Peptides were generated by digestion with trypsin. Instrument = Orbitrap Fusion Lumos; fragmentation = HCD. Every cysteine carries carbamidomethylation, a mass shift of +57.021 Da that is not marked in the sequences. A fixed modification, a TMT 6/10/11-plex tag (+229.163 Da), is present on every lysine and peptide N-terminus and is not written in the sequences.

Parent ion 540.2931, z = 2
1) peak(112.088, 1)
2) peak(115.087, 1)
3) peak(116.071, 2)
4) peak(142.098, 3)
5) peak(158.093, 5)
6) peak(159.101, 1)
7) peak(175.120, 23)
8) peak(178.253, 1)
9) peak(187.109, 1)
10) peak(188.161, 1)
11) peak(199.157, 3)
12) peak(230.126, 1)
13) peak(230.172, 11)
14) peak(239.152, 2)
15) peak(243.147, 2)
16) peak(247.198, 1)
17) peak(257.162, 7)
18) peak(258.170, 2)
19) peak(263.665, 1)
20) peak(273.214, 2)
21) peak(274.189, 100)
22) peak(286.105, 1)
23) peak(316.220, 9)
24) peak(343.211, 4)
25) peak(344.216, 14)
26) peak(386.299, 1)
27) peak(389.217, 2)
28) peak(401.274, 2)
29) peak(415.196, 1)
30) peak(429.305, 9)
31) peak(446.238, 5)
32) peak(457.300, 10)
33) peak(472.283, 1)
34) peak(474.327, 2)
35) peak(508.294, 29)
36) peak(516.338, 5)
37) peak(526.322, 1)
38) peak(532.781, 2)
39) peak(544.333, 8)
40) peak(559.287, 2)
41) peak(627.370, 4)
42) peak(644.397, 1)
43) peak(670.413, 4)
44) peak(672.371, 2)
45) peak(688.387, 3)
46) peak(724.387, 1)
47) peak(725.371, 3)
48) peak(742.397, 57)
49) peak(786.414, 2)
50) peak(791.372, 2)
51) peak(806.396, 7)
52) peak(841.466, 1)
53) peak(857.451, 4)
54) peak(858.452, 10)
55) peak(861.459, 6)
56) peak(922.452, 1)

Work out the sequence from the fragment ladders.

The precursor at m/z 540.2931, charge 2+, has a neutral mass of 1078.572 Da.

y ions in order from the C-terminus, measured from water plus a proton (19.018):
y1 175.120: +156.102 = R
y2 274.189: +99.069 = V
y3 389.217: +115.028 = D
End of the y ladder to MH+: 690.36 = a stretch of undetermined residues

b series, N-terminal end first, starting from the mass of a proton (1.007):
b1 344.216: +343.209 = N with the terminal +229.16
b2 457.300: +113.084 = L/I
b3 544.333: +87.033 = S
b5 806.396: +262.063 = perhaps D + M(+15.99), or M + M (order unknown)
Interval from the last b ion to the full peptide (MH+ less H2O): 255.17 = perhaps R + V (order unknown)

The complement of y 389.217 lies 147.04 from b 544.333: M(+15.99)

We match the spectrum to NISM[Oxidation]DVR, calculated mass 1078.564 Da. The ladders do not distinguish L from I.

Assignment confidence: secure
Peak annotations:
y1: 175.120
y2: 274.189
y3: 389.217
b1: 344.216
b2: 457.300
b3: 544.333
b5: 806.396
y1-NH3: 158.093
y2-NH3: 257.162
y5-CH4SO: 559.287
y6-CH4SO: 672.371
b3-H2O: 526.322
b4-CH4SO: 627.370
b5-CH4SO: 742.397
b6-CH4SO: 841.466
a1: 316.220
a2: 429.305
a3: 516.338
precursor-CH4SO++: 508.294
immonium R-NH3: 112.088
cleaved tag: 230.172